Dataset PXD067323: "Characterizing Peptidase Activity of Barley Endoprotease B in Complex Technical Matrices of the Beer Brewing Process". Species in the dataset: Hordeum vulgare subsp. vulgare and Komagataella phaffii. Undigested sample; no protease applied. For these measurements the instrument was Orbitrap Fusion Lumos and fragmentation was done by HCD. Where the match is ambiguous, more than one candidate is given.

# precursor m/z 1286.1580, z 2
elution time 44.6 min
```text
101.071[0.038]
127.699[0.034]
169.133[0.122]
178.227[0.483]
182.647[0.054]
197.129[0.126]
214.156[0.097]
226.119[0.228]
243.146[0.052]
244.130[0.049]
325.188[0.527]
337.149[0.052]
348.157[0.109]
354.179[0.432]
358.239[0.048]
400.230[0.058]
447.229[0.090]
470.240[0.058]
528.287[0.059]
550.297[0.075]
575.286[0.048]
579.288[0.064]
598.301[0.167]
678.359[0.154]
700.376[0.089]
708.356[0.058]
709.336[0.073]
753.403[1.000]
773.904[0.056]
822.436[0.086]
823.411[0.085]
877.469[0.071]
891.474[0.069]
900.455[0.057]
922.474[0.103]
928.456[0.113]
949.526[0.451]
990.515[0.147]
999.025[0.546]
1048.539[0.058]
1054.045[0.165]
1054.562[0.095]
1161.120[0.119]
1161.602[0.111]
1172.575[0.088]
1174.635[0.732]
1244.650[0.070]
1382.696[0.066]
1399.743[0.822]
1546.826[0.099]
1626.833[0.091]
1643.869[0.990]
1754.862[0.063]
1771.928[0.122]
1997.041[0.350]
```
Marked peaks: 101.07 (Imm-Q), 169.13 (int. PV-CO), 197.13 (int. PV), 226.12 (y2-H2O), 244.13 (y2), 325.19 (int. PVQ), 348.16 (b3), 354.18 (int. QPQ), 400.23 (y3), 447.23 (b4), 470.24 (int. QPFP), 528.29 (y4), 550.30 (int. PVQPQ), 575.29 (b5), 598.30 (int. PQQPF), 678.36 (int. PVQPQQ), 700.38 (y12++), 753.40 (y6), 773.90 (y13++), 822.44 (y14++), 900.46 (a8), 928.46 (b8), 949.53 (y8), 990.52 (y17-NH3++), 999.03 (y17++), 1161.12 (y20++), 1172.58 (b10), 1174.64 (y10), 1399.74 (y12), 1546.83 (y13), 1626.83 (y14-NH3), 1643.87 (y14), 1771.93 (y15), 1997.04 (y17)
Putative IDs: {"SYPVQPQQPFPQPQPVPQQRPQ": "99%"}
Modifications: none | Molecular formula: C117H175N33O33 | Calculated mass: 2570.3030 Da | Explained intensity: 81% | Bond coverage: 14 of 21 | Protein: C hordein (I6TEV8) | Location: 202-223 | Species: Hordeum vulgare | Observed mass: 2570.301 Da | Order not shown by the fragments: S1-Y2, P6-Q7, P11-Q12, P13-Q14, P15-V16, P17-Q18, P21-Q22